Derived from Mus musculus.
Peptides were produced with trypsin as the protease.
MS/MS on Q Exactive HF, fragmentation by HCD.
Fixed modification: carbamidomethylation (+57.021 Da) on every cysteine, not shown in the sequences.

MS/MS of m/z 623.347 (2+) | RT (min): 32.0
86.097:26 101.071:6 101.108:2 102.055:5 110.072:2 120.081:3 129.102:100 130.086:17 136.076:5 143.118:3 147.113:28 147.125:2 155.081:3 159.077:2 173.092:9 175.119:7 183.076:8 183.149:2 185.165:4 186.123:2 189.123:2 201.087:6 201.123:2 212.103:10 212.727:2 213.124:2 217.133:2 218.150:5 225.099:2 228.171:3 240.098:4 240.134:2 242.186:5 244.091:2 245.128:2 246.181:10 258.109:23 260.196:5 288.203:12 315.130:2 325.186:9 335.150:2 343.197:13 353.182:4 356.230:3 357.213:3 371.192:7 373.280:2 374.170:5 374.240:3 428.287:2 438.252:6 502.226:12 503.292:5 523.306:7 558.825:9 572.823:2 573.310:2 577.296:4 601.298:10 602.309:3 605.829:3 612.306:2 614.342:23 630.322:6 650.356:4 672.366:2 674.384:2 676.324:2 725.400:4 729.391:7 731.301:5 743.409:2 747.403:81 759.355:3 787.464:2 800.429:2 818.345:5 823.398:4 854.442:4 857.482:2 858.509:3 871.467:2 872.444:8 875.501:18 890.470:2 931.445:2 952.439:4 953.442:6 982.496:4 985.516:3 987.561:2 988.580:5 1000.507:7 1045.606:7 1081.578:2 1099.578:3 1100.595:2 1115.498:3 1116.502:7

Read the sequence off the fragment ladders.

The precursor is at m/z 623.347, its charge is 2+, and its neutral mass is 1244.679 Da.

y fragments, read from the C-terminus, starting with one water and one proton (19.018):
y1 147.113: +128.095 = K
y2 246.181: +99.068 = V
y3 374.240: +128.059 = Q
y5 650.356: +276.116 = a gap that could be E + F
y6 747.403: +97.047 = P
y7 875.501: +128.098 = K
y8 988.580: +113.079 = L/I
y9 1045.606: +57.026 = G
From the last y ion up to MH+: 200.08 = a gap that could be A + E

b series, read from the N-terminus, starting from a proton (1.007):
b2 201.087: +200.080 = a gap that could be A + E
b3 258.109: +57.022 = G
b4 371.192: +113.083 = L/I
b ion 743.409: +372.217 = a stretch of undetermined residues
b ion 872.444: +129.035 = E
b ion 1000.507: +128.063 = Q
b ion 1099.578: +99.071 = V
Last b ion to MH+ minus water: 128.10 = K

The complement of y 650.356 lies 147.07 from b 743.409: F

Sequence with mass gaps: <200.080>GLKPFEQVK. Each L may be isoleucine.

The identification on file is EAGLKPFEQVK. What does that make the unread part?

EA weighs 200.080, for the gap of 200.080.
Total: 1244.676 Da calculated, 1244.679 Da from the precursor.

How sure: 0.99
Peaks accounted for:
147.11  y1
246.18  y2
374.24  y3
650.36  y5
747.40  y6
875.50  y7
438.25  y7^2
988.58  y8
1045.61  y9
523.31  y9^2
558.83  y10^2
201.09  b2
258.11  b3
371.19  b4
743.41  b7
872.44  b8
1000.51  b9
1099.58  b10
129.10  y1-H2O
130.09  y1-NH3
228.17  y2-H2O
356.23  y3-H2O
357.21  y3-NH3
729.39  y6-H2O
857.48  y7-H2O
183.08  b2-H2O
240.10  b3-H2O
353.18  b4-H2O
725.40  b7-H2O
854.44  b8-H2O
982.50  b9-H2O
102.06  a1
173.09  a2
343.20  a4
614.34  p-H2O^2
217.13  internal PF-CO
242.19  internal LK
245.13  internal PF
374.17  internal PFE
601.30  internal PFEQV
86.10  imm. L/I
101.07  imm. Q
101.11  imm. K
120.08  imm. F